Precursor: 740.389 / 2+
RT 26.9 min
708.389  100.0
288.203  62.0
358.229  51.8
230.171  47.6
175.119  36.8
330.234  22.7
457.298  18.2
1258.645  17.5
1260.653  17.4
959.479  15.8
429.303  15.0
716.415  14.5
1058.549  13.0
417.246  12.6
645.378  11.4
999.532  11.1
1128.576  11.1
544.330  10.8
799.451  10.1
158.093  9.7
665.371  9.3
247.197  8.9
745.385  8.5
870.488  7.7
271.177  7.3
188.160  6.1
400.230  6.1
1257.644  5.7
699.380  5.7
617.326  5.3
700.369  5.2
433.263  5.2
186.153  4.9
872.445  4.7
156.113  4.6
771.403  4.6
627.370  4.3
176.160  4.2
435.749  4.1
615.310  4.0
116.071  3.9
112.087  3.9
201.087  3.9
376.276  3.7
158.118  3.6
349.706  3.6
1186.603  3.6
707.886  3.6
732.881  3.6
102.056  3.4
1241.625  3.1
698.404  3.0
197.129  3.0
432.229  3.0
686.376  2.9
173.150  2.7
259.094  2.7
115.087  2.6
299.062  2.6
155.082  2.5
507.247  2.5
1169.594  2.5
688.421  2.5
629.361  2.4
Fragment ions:
y1 175.119
y2 288.203
y3 417.246
y5 617.326
b1 358.229
b2 457.298
b3 544.330
b4 645.378
b5 716.415
y1-NH3 158.093
y2-NH3 271.177
y7-CH4SO 771.403
y8-CH4SO 872.445
y9-CH4SO 959.479
y10-CH4SO 1058.549
b4-H2O 627.370
b5-H2O 698.404
b6-CH4SO 799.451
b7-CH4SO 870.488
b8-CH4SO 999.532
b9-CH4SO 1128.576
a1 330.234
a2 429.303
a5 688.421
parent-CH4SO++ 708.389
internal AE 201.087
internal EE 259.094
imm. E 102.056
imm. R-NH3 112.087
intact tag 230.171
Assignment: [+229.1629]-QVSTAM[+15.9949]AEEIR
Probability: 0.99
Modifications: a TMT 6/10/11-plex tag on the N-terminus and oxidation on M6; Monoisotopic mass: 1478.7602 Da; Bonds covered: 9 of 10; From protein: Mitofusin-2 (Mfn2, Q80U63); Protein positions: 429-439; Organism: Mus musculus; Order taken from the database: A7-E8

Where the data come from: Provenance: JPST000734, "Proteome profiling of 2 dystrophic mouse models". Sample organism: Mus musculus. Recorded for this sample: strain: C57BL/6 background; material: tibialis anterior muscle; health: mixed: healthy and Duchenne muscular dystrophy models; time: 16 weeks of age; multiplexed genotypes: wild type, mdx, mdx52 (3 mice each); fraction: IEF fraction 51. Protease used: trypsin. Which instrument and fragmentation? Q Exactive and HCD.